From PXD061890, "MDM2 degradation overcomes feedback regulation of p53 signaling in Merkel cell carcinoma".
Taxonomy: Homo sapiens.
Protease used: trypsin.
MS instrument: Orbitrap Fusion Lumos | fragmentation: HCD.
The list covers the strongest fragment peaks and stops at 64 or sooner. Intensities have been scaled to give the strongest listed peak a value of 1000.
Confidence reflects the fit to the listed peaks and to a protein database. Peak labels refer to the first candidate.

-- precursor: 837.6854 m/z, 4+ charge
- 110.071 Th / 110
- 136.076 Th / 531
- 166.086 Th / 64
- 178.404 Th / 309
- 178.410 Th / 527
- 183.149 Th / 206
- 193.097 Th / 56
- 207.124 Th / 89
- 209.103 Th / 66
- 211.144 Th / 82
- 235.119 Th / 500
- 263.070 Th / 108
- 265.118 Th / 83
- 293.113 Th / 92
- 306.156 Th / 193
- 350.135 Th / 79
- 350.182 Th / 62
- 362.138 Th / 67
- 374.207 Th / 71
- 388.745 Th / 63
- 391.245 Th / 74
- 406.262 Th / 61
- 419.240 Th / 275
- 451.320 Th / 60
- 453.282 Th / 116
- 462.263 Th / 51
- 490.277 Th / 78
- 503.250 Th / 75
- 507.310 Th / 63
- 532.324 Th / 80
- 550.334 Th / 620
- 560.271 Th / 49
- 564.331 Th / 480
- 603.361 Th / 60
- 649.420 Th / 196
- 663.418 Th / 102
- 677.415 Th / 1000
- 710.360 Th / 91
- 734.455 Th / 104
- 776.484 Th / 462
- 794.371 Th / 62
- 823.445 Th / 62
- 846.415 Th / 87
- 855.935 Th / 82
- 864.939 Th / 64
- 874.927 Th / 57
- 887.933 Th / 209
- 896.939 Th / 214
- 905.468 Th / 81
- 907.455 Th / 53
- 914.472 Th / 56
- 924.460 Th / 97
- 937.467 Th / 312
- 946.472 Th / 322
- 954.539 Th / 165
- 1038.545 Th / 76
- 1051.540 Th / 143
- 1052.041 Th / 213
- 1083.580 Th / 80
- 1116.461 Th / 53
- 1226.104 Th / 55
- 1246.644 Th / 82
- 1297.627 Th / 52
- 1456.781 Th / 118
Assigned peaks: 110.07 immonium H, 136.08 immonium Y, 183.15 internal-PI-CO, 207.12 internal-PH-CO, 209.10 internal-HA, 211.14 internal-PI, 235.12 internal-PH, 263.07 internal-M[+15.9949]D, 265.12 internal-YE-CO, 293.11 internal-YE, 306.16 internal-PHA, 350.14 internal-YEG, 362.14 internal-VM[+15.9949]D, 374.21 internal-PIY, 406.26 b1, 419.24 internal-ALPH, 453.28 y4, 503.25 internal-PIYE, 507.31 b2, 550.33 y5, 560.27 internal-PIYEG, 564.33 b3, 649.42 a4, 663.42 y6, 677.42 b4, 734.46 y7, 776.48 b5, 846.42 b14 2+, 887.93 b15-H2O 2+, 896.94 b15 2+, 937.47 b16-H2O 2+, 946.47 b16 2+, 954.54 y9, 1038.55 b7, 1051.54 b18 2+, 1052.04 b18 2+ iso1, 1083.58 y10, 1226.10 b21 2+, 1246.64 y11, 1297.63 b10, 1456.78 y13
Candidate: [+304.2071]-TTGIVM[+15.9949]DSGDGVTHTVPIYEGYALPHAIL
Probability: 99%
Mods: a TMTpro tag on the N-terminus and oxidation on M6
Theoretical neutral mass: 3346.7080 Da
Precursor error: +1.3 ppm
Matched intensity: 78%
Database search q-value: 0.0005
Precursor neutral mass: 3346.712 Da
Peptide ends: one end was not made by the enzyme